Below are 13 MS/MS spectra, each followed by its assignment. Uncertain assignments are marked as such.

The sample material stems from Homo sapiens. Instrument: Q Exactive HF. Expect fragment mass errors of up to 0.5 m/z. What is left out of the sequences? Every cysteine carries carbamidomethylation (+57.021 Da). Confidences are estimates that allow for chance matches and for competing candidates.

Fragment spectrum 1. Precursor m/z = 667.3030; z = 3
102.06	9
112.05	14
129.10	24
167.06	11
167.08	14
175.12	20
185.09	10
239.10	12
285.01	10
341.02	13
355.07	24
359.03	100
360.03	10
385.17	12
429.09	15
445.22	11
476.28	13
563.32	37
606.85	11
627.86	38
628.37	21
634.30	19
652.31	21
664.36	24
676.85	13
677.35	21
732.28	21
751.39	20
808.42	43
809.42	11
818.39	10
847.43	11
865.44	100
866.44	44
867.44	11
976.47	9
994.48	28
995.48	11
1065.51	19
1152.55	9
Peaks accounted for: none
Putative IDs: unknown

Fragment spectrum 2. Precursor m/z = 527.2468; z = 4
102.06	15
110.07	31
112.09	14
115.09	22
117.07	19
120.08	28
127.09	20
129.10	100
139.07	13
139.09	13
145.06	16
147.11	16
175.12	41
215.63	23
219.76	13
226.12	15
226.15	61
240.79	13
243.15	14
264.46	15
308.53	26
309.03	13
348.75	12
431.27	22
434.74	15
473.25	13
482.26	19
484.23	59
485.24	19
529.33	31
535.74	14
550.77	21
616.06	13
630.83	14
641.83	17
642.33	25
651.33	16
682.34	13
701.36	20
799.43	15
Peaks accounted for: none
Putative IDs: no peptide assigned

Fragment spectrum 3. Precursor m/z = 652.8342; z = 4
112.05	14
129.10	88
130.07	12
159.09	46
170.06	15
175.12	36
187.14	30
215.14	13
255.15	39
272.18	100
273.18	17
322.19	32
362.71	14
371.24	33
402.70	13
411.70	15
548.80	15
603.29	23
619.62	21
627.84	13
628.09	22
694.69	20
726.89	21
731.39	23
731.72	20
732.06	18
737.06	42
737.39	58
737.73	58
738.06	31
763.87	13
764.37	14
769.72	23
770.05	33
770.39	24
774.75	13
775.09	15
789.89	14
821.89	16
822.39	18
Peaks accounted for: none
Putative IDs: unknown

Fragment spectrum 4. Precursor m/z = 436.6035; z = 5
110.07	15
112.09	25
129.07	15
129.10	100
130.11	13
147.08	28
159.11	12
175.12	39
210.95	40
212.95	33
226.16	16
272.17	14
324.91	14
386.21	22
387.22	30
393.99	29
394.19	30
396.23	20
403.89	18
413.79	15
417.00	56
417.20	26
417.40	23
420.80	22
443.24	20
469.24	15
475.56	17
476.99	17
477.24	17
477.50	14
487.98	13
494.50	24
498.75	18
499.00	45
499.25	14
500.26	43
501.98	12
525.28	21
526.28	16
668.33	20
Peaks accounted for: none
Putative IDs: unidentified

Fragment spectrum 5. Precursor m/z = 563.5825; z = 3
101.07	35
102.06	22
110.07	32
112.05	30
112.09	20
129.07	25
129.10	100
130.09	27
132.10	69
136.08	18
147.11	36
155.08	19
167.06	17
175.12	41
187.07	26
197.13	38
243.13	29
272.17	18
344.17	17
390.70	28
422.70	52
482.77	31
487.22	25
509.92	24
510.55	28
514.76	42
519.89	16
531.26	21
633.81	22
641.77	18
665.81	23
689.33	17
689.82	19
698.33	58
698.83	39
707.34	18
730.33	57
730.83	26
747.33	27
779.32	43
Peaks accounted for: none
Putative IDs: unidentified

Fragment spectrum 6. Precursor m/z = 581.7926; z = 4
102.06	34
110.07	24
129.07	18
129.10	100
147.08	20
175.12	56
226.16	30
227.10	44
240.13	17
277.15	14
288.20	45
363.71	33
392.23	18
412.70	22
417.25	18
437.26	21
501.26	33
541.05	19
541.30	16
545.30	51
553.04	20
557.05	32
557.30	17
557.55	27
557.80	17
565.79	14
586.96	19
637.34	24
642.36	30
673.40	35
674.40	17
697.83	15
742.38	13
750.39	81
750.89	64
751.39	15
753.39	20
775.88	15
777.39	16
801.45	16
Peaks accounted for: none
Putative IDs: no confident match

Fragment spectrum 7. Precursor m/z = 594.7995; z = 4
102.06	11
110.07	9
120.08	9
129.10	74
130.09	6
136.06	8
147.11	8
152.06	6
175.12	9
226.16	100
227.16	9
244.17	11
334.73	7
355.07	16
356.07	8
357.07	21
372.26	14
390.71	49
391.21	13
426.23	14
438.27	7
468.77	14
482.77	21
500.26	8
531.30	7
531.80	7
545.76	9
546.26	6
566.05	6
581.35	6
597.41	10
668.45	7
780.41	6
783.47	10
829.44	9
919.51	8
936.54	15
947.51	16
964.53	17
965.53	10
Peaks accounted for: none
Putative IDs: unknown

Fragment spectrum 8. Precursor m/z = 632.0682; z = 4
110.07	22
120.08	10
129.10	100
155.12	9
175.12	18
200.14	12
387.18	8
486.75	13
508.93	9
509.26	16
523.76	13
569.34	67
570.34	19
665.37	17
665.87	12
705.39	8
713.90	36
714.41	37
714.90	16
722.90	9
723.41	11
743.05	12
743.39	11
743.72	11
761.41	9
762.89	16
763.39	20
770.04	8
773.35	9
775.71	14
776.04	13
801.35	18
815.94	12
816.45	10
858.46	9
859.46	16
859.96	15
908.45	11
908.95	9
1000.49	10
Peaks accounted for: none
Putative IDs: none found

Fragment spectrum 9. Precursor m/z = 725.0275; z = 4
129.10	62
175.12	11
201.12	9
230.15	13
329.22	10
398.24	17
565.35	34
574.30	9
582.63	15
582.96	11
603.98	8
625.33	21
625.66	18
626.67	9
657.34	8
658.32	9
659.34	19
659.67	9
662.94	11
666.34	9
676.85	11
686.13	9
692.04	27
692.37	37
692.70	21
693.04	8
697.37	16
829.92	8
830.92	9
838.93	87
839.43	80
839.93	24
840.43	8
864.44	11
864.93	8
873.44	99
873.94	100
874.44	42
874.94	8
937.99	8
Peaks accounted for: none
Putative IDs: unidentified

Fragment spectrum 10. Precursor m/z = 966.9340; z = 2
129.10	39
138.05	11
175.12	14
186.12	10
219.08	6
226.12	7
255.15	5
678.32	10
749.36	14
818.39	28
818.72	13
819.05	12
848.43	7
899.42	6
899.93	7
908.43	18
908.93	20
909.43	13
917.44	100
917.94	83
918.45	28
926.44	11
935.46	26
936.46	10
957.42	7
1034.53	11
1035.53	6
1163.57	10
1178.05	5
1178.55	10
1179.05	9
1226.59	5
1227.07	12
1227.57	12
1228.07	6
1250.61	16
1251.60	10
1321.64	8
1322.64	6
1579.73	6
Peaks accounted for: none
Putative IDs: no peptide assigned

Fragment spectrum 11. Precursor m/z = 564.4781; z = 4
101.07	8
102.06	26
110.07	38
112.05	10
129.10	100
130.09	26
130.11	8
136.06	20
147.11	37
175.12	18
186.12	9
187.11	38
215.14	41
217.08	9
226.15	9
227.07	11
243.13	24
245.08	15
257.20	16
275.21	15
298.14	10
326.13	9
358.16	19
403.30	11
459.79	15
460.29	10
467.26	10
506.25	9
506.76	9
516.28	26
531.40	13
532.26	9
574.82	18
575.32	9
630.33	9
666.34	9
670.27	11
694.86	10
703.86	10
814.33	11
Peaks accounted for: none
Putative IDs: no reliable match

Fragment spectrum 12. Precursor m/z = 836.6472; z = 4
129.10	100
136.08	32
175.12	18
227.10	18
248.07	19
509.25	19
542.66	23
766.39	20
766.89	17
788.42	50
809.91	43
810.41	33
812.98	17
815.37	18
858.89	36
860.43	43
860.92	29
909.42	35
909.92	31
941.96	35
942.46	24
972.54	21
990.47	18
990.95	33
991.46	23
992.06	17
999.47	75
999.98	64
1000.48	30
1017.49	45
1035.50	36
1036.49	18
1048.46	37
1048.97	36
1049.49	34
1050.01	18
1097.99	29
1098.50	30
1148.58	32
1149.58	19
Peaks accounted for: none
Putative IDs: not identified

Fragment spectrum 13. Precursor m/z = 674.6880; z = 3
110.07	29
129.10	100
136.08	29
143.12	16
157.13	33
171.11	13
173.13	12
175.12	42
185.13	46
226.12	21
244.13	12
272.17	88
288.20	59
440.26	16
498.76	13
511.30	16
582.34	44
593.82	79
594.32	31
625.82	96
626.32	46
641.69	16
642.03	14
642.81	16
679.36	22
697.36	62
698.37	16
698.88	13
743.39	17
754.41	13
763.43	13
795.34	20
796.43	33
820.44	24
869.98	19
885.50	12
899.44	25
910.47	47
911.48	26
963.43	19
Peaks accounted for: none
Putative IDs: no reliable match